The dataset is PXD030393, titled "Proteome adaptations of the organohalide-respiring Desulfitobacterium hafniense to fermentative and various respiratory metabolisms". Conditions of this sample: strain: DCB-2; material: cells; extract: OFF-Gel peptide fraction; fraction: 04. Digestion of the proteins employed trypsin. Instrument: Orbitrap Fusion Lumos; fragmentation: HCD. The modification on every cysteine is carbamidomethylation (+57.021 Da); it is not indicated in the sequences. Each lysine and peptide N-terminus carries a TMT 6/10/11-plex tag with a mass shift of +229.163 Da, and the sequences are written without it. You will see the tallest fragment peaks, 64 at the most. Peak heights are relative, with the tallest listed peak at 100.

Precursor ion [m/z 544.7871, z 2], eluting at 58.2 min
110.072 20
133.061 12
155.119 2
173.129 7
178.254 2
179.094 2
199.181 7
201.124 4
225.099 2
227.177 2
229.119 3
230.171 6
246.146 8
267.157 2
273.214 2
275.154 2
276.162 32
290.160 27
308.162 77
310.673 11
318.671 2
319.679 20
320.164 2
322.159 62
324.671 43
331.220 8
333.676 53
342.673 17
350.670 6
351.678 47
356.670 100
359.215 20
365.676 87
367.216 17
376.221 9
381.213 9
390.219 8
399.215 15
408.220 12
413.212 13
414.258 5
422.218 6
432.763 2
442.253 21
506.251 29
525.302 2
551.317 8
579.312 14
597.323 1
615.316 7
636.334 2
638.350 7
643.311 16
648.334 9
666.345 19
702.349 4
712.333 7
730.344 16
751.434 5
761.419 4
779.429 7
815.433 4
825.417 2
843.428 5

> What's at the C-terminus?
N = asparagine.

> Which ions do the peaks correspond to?
- imm H, 110.072
- y1, 133.061
- y2-17, 229.119
- whole tag, 230.171
- y2, 246.146
- a1, 331.220
- b4-18^2, 356.670
- b1, 359.215
- b4^2, 365.676
- b5-18^2, 413.212
- b5^2, 422.218
- b2-64, 442.253
- b2, 506.251
- b3-64, 579.312
- a3, 615.316
- b3, 643.311
- b4-64, 666.345
- a4, 702.349
- b4-18, 712.333
- b4, 730.344
- b5-64, 779.429
- a5, 815.433
- b5-18, 825.417
- b5, 843.428

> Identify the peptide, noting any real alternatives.
EM(+15.99)HSLIN
Confidence in the match: 0.99

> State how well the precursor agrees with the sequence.
Theory gives m/z 544.7840; the error is then +5.7 ppm.

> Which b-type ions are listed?
b1, b2, b3, b4 and b5.